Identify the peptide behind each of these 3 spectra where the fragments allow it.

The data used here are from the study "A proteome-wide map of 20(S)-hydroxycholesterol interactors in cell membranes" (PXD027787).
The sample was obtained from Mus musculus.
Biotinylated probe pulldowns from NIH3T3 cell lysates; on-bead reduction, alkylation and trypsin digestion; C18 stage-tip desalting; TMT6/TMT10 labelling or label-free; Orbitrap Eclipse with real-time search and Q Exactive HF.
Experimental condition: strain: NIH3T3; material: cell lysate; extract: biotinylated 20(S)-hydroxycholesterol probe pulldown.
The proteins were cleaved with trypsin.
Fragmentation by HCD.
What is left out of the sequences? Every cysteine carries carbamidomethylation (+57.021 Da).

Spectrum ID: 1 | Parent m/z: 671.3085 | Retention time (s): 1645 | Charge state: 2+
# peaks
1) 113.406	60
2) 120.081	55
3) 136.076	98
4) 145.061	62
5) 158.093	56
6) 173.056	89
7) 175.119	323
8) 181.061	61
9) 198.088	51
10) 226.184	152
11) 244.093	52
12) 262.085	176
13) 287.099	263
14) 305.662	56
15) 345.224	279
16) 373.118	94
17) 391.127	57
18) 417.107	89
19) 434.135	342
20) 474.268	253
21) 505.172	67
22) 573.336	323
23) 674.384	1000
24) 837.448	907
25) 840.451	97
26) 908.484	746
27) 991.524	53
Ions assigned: immonium Y (136.076) | a1 (145.061) | y1-NH3 (158.093) | b1 (173.056) | y1 (175.119) | int NM(+15.99) (262.085) | b2 (287.099) | y3 (345.224) | b3-NH3 (417.107) | b3 (434.135) | y4 (474.268) | b4 (505.172) | y5 (573.336) | y6 (674.384) | y7 (837.448) | y8 (908.484) | y9-CH4SO (991.524)
Candidates:
1. (+43.01)-ENM(+15.99)AYTVEGIR (highly likely)

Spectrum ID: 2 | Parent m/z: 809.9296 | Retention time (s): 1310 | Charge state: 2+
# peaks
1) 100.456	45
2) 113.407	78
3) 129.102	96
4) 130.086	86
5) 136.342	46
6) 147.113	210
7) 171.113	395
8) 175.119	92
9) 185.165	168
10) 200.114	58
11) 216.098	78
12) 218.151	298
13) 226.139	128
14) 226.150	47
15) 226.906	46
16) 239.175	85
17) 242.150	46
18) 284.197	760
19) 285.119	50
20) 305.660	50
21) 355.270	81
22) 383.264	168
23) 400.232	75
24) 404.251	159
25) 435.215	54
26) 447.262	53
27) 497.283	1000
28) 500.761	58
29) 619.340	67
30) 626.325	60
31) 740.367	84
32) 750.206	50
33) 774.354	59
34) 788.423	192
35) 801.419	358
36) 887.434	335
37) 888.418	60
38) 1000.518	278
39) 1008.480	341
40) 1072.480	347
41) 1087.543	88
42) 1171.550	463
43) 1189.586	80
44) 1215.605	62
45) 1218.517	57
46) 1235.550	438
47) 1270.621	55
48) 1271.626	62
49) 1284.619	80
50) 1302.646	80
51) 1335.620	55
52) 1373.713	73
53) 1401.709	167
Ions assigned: y1-H2O (129.102) | y1-NH3 (130.086) | y1 (147.113) | b1 (200.114) | y2 (218.151) | y4 (404.251) | b8-H2O 2+ (435.215) | b9 2+ (500.761) | y6 (619.340) | b7 (774.354) | precursor-NH3 2+ (801.419) | b8 (887.434) | b9 (1000.518) | b10 (1087.543) | b11 (1215.605) | b12-H2O (1284.619) | b12 (1302.646) | a13 (1373.713) | b13 (1401.709)
Candidates:
1. (+43.01)-RGNNTTSLLSQSVAK (about even)

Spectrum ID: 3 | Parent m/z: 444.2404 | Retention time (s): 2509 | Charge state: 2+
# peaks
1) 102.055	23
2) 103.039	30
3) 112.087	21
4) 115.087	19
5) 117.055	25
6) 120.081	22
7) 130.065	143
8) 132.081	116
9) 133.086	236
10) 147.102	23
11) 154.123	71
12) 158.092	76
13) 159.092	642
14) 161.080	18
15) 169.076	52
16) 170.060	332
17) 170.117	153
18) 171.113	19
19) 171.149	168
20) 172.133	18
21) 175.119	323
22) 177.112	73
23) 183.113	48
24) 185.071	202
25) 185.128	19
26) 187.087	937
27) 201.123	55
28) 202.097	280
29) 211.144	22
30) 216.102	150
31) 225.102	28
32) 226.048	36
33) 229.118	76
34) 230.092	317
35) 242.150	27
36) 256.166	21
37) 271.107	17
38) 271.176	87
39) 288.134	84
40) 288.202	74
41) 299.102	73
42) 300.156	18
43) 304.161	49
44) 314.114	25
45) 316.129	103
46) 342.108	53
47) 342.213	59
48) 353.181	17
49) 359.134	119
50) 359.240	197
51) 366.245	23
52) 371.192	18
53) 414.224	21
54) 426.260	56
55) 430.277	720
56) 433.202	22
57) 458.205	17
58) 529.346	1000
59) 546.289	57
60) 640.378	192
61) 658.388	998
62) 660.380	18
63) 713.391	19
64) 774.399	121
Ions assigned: immonium E (102.055) | immonium R-NH3 (112.087) | y1-NH3 (158.092) | immonium W (159.092) | int VA (171.113) | y1 (175.119) | int AL (185.128) | int EV-CO (201.123) | a1 (202.097) | int EV (229.118) | b1 (230.092) | int VAA (242.150) | int AAL (256.166) | y2-NH3 (271.176) | y2 (288.202) | int EVA (300.156) | y3-NH3 (342.213) | b2 (359.134) | y3 (359.240) | int EVAA (371.192) | y4 (430.277) | b3 (458.205) | y5 (529.346) | y6-H2O (640.378) | y6 (658.388)
Candidates:
1. (+43.01)-WEVAALR (highly likely)